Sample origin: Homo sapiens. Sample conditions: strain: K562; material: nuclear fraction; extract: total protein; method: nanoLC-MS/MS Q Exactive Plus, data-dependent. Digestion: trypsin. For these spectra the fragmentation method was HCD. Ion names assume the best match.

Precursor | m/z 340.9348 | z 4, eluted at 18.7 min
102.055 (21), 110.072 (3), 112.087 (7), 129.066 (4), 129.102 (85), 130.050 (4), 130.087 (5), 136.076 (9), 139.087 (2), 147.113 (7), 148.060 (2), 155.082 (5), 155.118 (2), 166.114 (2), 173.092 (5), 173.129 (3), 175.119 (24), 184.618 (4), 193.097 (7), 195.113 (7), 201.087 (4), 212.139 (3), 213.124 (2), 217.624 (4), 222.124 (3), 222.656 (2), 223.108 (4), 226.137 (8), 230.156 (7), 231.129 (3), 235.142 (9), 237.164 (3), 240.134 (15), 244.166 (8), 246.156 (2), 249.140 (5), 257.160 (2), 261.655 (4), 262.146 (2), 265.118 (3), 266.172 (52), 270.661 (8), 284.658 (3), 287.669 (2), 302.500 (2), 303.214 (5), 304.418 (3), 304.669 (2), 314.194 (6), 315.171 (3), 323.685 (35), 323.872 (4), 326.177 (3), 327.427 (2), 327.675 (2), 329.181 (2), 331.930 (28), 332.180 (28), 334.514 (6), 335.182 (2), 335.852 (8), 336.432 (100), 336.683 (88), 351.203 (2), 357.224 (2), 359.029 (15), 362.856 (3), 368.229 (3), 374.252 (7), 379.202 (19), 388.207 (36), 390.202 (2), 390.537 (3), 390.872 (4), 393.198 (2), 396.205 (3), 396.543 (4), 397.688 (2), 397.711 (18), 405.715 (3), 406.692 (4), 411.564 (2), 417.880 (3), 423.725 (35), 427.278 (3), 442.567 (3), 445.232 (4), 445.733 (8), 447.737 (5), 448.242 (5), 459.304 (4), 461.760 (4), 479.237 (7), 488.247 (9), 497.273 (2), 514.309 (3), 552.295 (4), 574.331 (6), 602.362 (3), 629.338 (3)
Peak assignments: {"175.119": "y1+ +R", "166.114": "y2++ +R", "222.656": "y3++ +L", "266.172": "y4++ +S", "323.685": "y5++ +D", "388.207": "y6++ +E", "423.725": "y7++ +A", "488.247": "y8++ +E", "552.295": "y9++ +K", "396.205": "b10+++", "314.194": "y2-NH3+", "427.278": "y3-NH3+", "514.309": "y4-NH3+", "629.338": "y5-NH3+", "315.171": "y5-NH3++", "379.202": "y6-H2O++", "479.237": "y8-H2O++", "240.134": "b2-H2O+", "368.229": "b3-H2O+", "184.618": "b3-H2O++", "497.273": "b4-H2O+", "249.140": "b4-H2O++", "284.658": "b5-H2O++", "406.692": "b7-H2O++", "102.055": "a1+", "336.432": "parent-H2O++++", "173.092": "int. EA-CO", "201.087": "int. EA", "329.181": "int. KEA", "357.224": "int. SLR", "112.087": "imm R-NH3", "336.683": "parent-H2O++++ 13C", "396.543": "b10+++ 13C"}
Proposed sequence: EKKEAEDSLRR (confidence 0.99)
Calculated monoisotopic mass: 1359.7106 Da
Precursor error: -0.4 ppm
Explained intensity: 55%
Bond coverage: 9 of 10
Protein: Asparagine--tRNA ligase, cytoplasmic (NARS1, O43776)
Protein positions: 81-91
Species: Homo sapiens
Neutral mass: 1359.710 Da